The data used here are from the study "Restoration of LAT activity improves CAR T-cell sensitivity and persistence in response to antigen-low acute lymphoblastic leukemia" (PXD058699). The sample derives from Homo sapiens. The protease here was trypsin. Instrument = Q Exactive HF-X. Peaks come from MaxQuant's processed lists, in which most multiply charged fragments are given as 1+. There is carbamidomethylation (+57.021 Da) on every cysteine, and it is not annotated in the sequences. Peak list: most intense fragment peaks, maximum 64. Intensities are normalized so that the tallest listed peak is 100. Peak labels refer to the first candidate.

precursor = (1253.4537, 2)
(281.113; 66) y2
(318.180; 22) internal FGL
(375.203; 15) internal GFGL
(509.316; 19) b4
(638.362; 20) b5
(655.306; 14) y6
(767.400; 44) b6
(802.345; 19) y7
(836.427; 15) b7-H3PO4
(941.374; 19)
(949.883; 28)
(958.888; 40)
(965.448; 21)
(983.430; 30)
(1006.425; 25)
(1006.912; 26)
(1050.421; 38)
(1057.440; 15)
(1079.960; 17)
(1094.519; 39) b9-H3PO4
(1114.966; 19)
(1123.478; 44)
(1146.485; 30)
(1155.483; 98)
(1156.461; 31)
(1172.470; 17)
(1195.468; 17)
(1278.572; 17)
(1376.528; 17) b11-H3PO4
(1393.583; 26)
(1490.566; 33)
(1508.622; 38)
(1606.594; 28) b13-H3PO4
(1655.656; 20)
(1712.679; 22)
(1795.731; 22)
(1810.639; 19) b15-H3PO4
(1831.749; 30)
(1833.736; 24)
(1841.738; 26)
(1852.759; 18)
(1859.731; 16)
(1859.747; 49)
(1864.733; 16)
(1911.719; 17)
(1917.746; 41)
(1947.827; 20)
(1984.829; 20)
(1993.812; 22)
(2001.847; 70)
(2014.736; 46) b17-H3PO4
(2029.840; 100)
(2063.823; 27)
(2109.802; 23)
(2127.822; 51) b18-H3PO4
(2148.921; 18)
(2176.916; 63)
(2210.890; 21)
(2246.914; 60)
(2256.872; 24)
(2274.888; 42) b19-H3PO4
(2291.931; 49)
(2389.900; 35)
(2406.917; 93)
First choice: DEK[Label:2H(4)]K[Label:2H(4)]EES[Phospho]EES[Phospho]DDDM[Oxidation]GFGLFD (confidence 0.99)
Modifications: a SILAC label on K3, a SILAC label on K4, phosphorylation on S7, phosphorylation on S10 and oxidation on M14
Elemental formula: C96H134[2H]8N22O50P2S
Calculated mass: 2504.8943 Da
Precursor error: -0.6 ppm
Cleavages seen: 6 of 19
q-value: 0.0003
Measured neutral mass: 2504.893 Da
Stretches of unproven order: D1-K4, S7-D13, G15-L18, F19-D20